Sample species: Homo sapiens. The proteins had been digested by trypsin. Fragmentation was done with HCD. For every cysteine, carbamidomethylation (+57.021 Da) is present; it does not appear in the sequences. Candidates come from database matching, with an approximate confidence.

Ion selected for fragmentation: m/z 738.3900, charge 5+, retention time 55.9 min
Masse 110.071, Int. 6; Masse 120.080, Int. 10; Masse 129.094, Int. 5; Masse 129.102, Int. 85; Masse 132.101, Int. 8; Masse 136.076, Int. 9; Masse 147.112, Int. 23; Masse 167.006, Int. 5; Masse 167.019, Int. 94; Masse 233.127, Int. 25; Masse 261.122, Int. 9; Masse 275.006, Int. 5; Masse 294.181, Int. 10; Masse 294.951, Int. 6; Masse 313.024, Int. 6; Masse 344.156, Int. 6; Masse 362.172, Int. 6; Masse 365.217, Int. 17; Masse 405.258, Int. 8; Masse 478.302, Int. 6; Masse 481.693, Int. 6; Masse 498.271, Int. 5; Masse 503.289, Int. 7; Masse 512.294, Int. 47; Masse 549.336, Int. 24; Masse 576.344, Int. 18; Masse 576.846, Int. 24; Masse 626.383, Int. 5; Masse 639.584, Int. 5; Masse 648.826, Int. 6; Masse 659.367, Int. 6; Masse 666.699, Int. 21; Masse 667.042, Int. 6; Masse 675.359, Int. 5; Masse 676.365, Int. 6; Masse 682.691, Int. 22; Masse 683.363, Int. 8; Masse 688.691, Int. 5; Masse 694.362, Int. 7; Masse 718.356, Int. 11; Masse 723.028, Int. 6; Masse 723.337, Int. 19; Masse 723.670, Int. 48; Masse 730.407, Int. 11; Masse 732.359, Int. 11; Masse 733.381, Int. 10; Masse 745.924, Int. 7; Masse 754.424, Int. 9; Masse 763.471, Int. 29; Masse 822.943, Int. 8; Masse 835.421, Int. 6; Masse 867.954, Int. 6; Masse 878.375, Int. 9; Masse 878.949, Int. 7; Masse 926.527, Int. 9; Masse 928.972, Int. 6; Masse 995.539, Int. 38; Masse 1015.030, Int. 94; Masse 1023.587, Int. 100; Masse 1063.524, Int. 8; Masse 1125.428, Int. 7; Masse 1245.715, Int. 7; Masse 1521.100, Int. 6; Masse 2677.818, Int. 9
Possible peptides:
* LGRGKGYYDAYLKRCLQ(+0.98)HQEVKPYTLALAFK, 55%
* LGRGKGYYDAYLKRCLQHQEVKPYTLALAFK selected as M+1, 30%
* LGRGKGYYDAYLKRCLQHQ(+0.98)EVKPYTLALAFK, 5%
Protein: 5-formyltetrahydrofolate cyclo-ligase (MTHFS, P49914)
Species: Homo sapiens
Measured neutral mass: 3686.914 Da
Fragment assignments, assuming the first:
Masse 110.071, Int. 6 (imm. H); Masse 120.080, Int. 10 (imm. F); Masse 129.094, Int. 5 (?); Masse 129.102, Int. 85 (y1-H2O); Masse 132.101, Int. 8 (?); Masse 136.076, Int. 9 (imm. Y); Masse 147.112, Int. 23 (y1); Masse 167.006, Int. 5 (?); Masse 167.019, Int. 94 (?); Masse 233.127, Int. 25 (int PY-CO); Masse 261.122, Int. 9 (int PY); Masse 275.006, Int. 5 (?); Masse 294.181, Int. 10 (y2); Masse 294.951, Int. 6 (?); Masse 313.024, Int. 6 (?); Masse 344.156, Int. 6 (int PYT-H2O); Masse 362.172, Int. 6 (int PYT); Masse 365.217, Int. 17 (y3); Masse 405.258, Int. 8 (?); Masse 478.302, Int. 6 (y4); Masse 481.693, Int. 6 (?); Masse 498.271, Int. 5 (?); Masse 503.289, Int. 7 (y13(3+)); Masse 512.294, Int. 47 (y9(2+)); Masse 549.336, Int. 24 (y5); Masse 576.344, Int. 18 (y10(2+)); Masse 576.846, Int. 24 (y10(2+)+i); Masse 626.383, Int. 5 (?); Masse 639.584, Int. 5 (?); Masse 648.826, Int. 6 (?); Masse 659.367, Int. 6 (?); Masse 666.699, Int. 21 (?); Masse 667.042, Int. 6 (?); Masse 675.359, Int. 5 (?); Masse 676.365, Int. 6 (?); Masse 682.691, Int. 22 (?); Masse 683.363, Int. 8 (?); Masse 688.691, Int. 5 (?); Masse 694.362, Int. 7 (?); Masse 718.356, Int. 11 (?); Masse 723.028, Int. 6 (?); Masse 723.337, Int. 19 (?); Masse 723.670, Int. 48 (?); Masse 730.407, Int. 11 (?); Masse 732.359, Int. 11 (?); Masse 733.381, Int. 10 (?); Masse 745.924, Int. 7 (y13-NH3(2+)); Masse 754.424, Int. 9 (y13(2+)); Masse 763.471, Int. 29 (y7); Masse 822.943, Int. 8 (y14(2+)); Masse 835.421, Int. 6 (?); Masse 867.954, Int. 6 (?); Masse 878.375, Int. 9 (?); Masse 878.949, Int. 7 (?); Masse 926.527, Int. 9 (y8); Masse 928.972, Int. 6 (?); Masse 995.539, Int. 38 (?); Masse 1015.030, Int. 94 (y17-H2O(2+)); Masse 1023.587, Int. 100 (y9); Masse 1063.524, Int. 8 (b10-H2O); Masse 1125.428, Int. 7 (?); Masse 1245.715, Int. 7 (?); Masse 1521.100, Int. 6 (?); Masse 2677.818, Int. 9 (?)